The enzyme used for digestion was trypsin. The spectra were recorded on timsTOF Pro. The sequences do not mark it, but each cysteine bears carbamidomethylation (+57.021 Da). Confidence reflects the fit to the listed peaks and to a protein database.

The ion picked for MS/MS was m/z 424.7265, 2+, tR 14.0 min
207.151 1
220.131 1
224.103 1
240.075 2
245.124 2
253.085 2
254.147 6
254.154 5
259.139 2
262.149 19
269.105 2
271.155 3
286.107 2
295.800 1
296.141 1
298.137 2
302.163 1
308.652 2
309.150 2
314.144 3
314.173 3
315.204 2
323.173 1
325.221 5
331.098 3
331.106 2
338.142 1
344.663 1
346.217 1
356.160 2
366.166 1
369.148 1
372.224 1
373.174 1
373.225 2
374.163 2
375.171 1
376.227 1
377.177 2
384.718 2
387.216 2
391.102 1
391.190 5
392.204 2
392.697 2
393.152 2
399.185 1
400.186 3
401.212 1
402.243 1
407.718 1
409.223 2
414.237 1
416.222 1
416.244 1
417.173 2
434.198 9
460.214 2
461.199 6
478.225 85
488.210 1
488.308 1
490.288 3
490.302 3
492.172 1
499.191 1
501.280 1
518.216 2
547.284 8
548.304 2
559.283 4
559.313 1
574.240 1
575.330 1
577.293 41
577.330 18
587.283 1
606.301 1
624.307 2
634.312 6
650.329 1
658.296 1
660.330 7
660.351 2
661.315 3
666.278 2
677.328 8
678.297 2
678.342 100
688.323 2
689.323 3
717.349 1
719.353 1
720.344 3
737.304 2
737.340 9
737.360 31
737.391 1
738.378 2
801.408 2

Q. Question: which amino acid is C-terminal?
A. Arginine, written R.

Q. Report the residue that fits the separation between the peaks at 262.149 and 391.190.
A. The peaks are 129.041 apart, matching glutamate (E) with residue mass 129.043.

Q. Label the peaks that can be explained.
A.
ion	m/z
y2	262.149
y3	391.190
y4	478.225
y5	577.293
y6	678.342
y2-NH3	245.124
y3-NH3	374.163
y4-H2O	460.214
y4-NH3	461.199
y5-H2O	559.283
y6-H2O	660.330
y6-NH3	661.315
y7-H2O^2	387.216
b3-H2O	254.147

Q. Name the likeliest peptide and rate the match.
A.
1) GITVSESR, secure

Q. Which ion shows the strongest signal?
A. Ion: y6. m/z: 678.342. Corresponds to the last 6 residues (TVSESR), charge 1+.

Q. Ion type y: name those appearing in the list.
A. y2, y3, y4, y5 and y6.

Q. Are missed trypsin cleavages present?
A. Count: 0.